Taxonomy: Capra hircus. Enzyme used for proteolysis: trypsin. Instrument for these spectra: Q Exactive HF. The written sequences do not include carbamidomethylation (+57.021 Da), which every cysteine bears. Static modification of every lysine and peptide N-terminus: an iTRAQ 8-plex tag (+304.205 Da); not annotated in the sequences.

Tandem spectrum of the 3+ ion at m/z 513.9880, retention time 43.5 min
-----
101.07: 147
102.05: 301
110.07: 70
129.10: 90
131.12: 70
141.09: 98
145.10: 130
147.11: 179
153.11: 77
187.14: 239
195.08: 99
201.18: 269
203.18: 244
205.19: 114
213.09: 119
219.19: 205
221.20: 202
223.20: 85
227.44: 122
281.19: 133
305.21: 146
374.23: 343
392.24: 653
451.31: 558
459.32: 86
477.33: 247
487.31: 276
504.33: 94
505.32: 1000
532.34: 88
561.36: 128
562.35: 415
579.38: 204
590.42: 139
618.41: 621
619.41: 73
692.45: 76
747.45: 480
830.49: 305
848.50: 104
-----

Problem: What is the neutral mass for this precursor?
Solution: 1538.942 Da, i.e. (m/z − 1.00728) × 3.

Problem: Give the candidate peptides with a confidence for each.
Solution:
1) SLLETLQK (confidence 0.99)

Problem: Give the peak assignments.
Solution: 101.07 = Imm-Q, 102.05 = Imm-E, 305.21 = cleaved tag, 392.24 = b(1), 451.31 = y(1), 477.33 = a(2), 487.31 = b(2)-18, 505.32 = b(2), 561.36 = y(2)-18, 562.35 = y(2)-17, 579.38 = y(2), 590.42 = a(3), 618.41 = b(3), 692.45 = y(3), 747.45 = b(4), 830.49 = b(5)-18, 848.50 = b(5)

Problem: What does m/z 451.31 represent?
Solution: The peak at m/z 451.31 belongs to y(1), i.e. the last residue (K), charge 1+.

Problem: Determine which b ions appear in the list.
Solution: b1, b2, b3, b4 and b5.

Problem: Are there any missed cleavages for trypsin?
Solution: Zero.

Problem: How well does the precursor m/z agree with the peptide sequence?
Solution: The expected m/z is 513.9904, making the error -4.6 ppm.